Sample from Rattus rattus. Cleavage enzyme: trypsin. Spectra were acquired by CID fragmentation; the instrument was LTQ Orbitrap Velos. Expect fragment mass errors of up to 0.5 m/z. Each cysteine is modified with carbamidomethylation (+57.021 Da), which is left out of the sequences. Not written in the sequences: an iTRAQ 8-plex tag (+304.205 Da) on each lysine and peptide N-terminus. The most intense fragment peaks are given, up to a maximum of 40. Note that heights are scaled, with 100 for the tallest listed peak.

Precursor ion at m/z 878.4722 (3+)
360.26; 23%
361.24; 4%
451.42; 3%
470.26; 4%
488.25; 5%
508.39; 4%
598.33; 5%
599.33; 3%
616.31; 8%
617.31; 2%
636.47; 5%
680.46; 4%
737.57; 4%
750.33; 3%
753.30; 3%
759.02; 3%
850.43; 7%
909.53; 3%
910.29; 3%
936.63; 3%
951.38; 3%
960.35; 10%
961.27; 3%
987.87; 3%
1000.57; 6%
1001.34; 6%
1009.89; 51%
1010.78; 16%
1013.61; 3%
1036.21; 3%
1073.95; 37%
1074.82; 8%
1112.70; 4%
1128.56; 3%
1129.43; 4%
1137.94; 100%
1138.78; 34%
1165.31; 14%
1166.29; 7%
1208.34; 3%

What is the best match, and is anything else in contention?
FLDGIYVSEKGTVQQPDE (90%)

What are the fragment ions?
360.26 → y3+
361.24 → y3+ 13C
470.26 → y4-H2O+
488.25 → y4+
598.33 → y5-H2O+
616.31 → y5+
617.31 → y5+ 13C
680.46 → b3+
737.57 → b4+
850.43 → b5+
909.53 → b11++
960.35 → b12++
1009.89 → b13++
1013.61 → b6+
1073.95 → b14++
1112.70 → b7+
1137.94 → b15++

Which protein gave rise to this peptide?
Large ribosomal subunit protein uL6 (Rpl9, P17077, Rattus norvegicus), residues 175 to 192; the same sequence is also encoded elsewhere (other genes: 2).

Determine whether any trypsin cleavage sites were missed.
The chain stayed uncut after K10, which makes 1.